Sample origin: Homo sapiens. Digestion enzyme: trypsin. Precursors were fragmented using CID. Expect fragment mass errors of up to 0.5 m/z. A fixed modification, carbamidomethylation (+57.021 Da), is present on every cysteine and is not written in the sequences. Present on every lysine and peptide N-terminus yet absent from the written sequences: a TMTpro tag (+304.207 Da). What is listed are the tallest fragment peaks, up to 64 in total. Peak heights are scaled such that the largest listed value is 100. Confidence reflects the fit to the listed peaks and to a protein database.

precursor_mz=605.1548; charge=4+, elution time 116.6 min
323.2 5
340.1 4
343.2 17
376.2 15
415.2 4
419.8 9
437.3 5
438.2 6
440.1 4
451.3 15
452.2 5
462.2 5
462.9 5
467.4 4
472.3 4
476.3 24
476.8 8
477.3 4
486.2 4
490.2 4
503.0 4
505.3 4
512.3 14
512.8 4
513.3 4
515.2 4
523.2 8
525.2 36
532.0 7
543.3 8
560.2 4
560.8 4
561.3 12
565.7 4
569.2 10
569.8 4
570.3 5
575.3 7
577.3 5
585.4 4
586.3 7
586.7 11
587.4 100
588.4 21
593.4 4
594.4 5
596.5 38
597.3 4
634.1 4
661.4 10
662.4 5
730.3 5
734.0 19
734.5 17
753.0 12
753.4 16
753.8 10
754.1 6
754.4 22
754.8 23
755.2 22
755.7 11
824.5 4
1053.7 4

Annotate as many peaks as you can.
* 451.3 = y1
* 661.4 = y3
* 824.5 = y4
* 734.0 = y7++
* 561.3 = y9+++
* 476.3 = b3++
* 525.2 = b4++
* 586.7 = b7+++
* 419.8 = b2++ or y5+++
* 452.2 = y1 iso1
* 662.4 = y3 iso1

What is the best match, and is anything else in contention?
KTIPIKYPLK
Est. probability: 98%

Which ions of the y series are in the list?
y1, y3, y4, y7 and y9.

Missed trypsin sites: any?
The missed-cleavage count is 2, with no cut after K1 and K6.

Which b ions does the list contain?
b3, b4 and b7.